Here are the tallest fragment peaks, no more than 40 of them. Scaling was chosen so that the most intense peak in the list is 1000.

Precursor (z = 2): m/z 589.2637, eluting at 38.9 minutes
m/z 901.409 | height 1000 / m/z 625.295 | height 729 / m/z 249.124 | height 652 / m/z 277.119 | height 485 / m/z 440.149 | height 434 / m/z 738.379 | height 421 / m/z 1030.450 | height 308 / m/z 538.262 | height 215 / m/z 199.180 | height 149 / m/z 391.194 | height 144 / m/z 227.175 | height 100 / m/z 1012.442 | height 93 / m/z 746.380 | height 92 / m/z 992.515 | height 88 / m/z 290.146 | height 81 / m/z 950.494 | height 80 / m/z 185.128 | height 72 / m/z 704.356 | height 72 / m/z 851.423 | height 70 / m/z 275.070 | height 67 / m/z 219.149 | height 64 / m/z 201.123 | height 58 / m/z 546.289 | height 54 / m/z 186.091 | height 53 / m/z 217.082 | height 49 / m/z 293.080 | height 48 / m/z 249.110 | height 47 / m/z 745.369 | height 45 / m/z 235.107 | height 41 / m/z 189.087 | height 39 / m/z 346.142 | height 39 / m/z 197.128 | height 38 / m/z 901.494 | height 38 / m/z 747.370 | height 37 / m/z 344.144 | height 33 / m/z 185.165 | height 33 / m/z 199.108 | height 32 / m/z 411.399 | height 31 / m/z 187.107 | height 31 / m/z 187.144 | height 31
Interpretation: FEM[Dioxidation]LSFTDR, 90%
Chemical formula: C51H76N12O18S; Calculated mass: 1176.5121 Da; Error: +0.6 ppm; Explained intensity: 79%; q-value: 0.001; From protein: Uncharacterized protein (CT0347, Q8KFH9); Organism: Chlorobaculum tepidum; Neutral mass: 1176.513 Da
Matched peaks: y_2 at 290.15, y_3 at 391.19, y_4 at 538.26, y_5 at 625.30, y_6 at 738.38, y_7 at 901.41, y_8 at 1030.45, b_2 at 277.12, b_3 at 440.15, y_8-18 at 1012.44, a_2 at 249.12, internal-TD-28 at 189.09, internal-LS at 201.12, internal-TD at 217.08, internal-SF at 235.11, internal-EM[Dioxidation]-18 at 275.07, internal-EM[Dioxidation] at 293.08

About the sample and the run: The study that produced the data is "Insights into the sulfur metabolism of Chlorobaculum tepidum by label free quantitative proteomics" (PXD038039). The sample was obtained from Chlorobaculum tepidum TLS. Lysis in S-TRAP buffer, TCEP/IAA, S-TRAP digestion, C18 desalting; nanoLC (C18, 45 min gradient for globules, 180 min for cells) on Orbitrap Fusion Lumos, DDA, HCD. Digestion protease: trypsin. The spectra were recorded with HCD fragmentation.